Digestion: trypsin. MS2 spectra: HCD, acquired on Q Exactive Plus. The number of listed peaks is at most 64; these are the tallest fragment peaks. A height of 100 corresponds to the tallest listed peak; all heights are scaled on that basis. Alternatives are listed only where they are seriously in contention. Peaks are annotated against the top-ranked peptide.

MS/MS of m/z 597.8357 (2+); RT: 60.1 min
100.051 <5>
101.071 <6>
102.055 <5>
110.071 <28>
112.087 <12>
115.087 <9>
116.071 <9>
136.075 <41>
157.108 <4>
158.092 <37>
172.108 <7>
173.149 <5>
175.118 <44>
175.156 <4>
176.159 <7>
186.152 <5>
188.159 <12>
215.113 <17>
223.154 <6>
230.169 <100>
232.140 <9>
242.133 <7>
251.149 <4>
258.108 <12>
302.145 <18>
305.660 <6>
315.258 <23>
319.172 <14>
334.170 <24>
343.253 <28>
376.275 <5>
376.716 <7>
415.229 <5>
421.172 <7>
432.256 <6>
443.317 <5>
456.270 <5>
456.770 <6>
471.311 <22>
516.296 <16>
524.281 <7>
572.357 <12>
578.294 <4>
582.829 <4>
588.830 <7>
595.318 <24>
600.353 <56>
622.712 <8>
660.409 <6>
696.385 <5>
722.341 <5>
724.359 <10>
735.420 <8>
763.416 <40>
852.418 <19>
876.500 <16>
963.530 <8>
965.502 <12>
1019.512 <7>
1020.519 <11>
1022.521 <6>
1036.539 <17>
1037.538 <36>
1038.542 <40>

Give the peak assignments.
175.12,y1 +R
232.14,y2 +G
319.17,y3 +S
432.26,y4 +L
595.32,y5 +Y
724.36,y6 +E
852.42,y7 +Q
343.25,b1 +[TMT6plex]-L
471.31,b2 +Q
600.35,b3 +E
763.42,b4 +Y
876.50,b5 +L
963.53,b6 +S
157.11,y1-H2O
158.09,y1-NH3
215.11,y2-NH3
302.15,y3-NH3
415.23,y4-NH3
578.29,y5-NH3
315.26,a1
443.32,a2
572.36,a3
735.42,a4
588.83,prec-H2O++
258.11,int(QE)
421.17,int(QEY)
101.07,immonium Q
102.06,immonium E
112.09,immonium R-NH3
136.08,immonium Y
230.17,tag ion

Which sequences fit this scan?
[TMT6plex]-LQEYLSGR 99%

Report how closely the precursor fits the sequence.
-3.2 ppm, based on a calculated m/z of 597.8376.

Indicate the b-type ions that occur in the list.
b1, b2, b3, b4, b5 and b6.

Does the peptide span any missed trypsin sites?
No missed cleavages.